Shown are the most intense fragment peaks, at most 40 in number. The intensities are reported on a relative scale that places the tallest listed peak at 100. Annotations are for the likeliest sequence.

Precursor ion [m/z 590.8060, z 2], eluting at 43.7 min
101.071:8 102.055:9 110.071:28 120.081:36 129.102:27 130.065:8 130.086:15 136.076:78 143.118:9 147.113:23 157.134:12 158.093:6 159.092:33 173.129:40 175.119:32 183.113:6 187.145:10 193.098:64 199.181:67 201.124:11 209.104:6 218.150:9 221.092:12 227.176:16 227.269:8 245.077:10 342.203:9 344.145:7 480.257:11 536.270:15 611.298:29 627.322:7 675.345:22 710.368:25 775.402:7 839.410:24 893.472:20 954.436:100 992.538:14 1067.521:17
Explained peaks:
y8: 954.436
a2: 199.181
imm(F): 120.081
y1: 175.119
y5: 611.298
y6: 710.368
y7: 839.410
y9: 1067.521
b2: 227.176
y4: 480.257
internal DE: 245.077
imm(E): 102.055
b3: 342.203
internal DEV: 344.145
y1-NH3: 158.093
Shortlist: {"IIDEVMTGFR": "near certain"}
Mods: none | Calculated monoisotopic mass: 1179.5958 Da | Error: +1.4 ppm | Measured neutral mass: 1179.597 Da | Cleavage: one end was not made by the enzyme | Order not shown by the fragments: T7-F9

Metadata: Proteolytic enzyme: trypsin. These are HCD spectra.